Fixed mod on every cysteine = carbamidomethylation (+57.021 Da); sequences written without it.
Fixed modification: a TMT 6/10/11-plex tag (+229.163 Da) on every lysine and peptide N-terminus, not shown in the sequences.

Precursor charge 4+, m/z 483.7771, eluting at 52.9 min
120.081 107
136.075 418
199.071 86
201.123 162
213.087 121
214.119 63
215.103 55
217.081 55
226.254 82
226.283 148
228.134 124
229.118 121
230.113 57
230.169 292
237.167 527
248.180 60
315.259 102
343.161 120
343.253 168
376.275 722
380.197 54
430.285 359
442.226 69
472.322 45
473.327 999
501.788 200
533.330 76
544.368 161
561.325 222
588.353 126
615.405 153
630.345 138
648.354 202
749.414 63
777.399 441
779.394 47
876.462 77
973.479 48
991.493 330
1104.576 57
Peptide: ISMSEVDLNVAAPK (99%)
Chemical formula: C79[13C]8H148N18[15N]2O26S
Precursor error: -0.5 ppm
Matched intensity: 80%
Bonds covered: 12 of 13
From protein: Neuroblast differentiation-associated protein AHNAK (AHNAK, Q09666)
Neutral mass: 1931.079 Da
Stretches of unproven order: N9-V10
Explained peaks: 473.327 is y2, 376.275 is y1, 237.167 is y2^2, 777.399 is b5, 430.285 is b2, 991.493 is b7, 230.169 is tag ion, 561.325 is b3, 648.354 is b4, 343.253 is b1, 201.123 is int. EV-CO, 544.368 is y3, 615.405 is y4, 630.345 is b4-H2O, 228.134 is int. LN, 229.118 is int. EV, 343.161 is int. DLN, 315.259 is a1, 199.071 is int. SE-H2O, 876.462 is b6, 533.330 is a3, 442.226 is int. VDLN, 214.119 is int. NV, 1104.576 is b8, 217.081 is int. SE, 215.103 is int. VD, 973.479 is b7-H2O

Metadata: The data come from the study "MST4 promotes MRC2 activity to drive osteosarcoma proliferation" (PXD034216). organism=Homo sapiens. The sample: strain: SaOS-2; material: osteosarcoma cells; tmt mix: MST4 overexpression and empty vector control, three replicates each. Protease for the digest: trypsin. The spectra come from Orbitrap Fusion, and fragmentation was by HCD.